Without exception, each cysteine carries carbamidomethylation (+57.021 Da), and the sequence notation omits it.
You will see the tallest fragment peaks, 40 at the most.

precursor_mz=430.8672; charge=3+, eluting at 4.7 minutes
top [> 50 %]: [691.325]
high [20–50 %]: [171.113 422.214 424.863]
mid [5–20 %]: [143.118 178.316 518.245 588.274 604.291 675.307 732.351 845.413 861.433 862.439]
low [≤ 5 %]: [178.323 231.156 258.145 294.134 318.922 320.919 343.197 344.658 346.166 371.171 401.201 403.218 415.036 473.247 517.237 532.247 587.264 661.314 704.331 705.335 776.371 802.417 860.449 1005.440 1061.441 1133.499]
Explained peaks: y4 at 532.25, y6 +TA at 704.33, z3 +NQR at 401.20, z9 at 1061.44, b5 at 587.26, b5^2+ at 294.13, b6^2+ +T at 344.66, c2 +RG at 231.16, c5 +EPM(ox) at 604.29, c6 +T at 705.34, c7 +A at 776.37, c9 +DN at 1005.44, c10 +Q at 1133.50, z4+H at 517.24, z5+H at 588.27, b4-H2O at 422.21, b7-H2O^2+ at 371.17, prec-H2O^3+ at 424.86
Proposed sequence: RGEPM(ox)TADNQR (99%)
Elemental formula: C49H83N19O20S; Theoretical neutral mass: 1289.5782 Da; Precursor mass error: +1.2 ppm; Bonds covered: 7 of 10; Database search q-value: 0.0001; Observed mass: 1289.580 Da; Residues whose order the peaks leave open: R1-G2, E3-M5

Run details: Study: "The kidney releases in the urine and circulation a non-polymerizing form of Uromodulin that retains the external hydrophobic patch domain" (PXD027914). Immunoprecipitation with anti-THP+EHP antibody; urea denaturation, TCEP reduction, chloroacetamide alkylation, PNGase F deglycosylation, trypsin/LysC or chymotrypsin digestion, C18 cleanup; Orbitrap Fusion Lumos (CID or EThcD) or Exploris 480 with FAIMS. Recorded for this sample: organism: Homo sapiens; method: Orbitrap Fusion Lumos, trypsin digest, EThcD. Protein digestion was performed with trypsin. Method used for fragmentation: EThcD.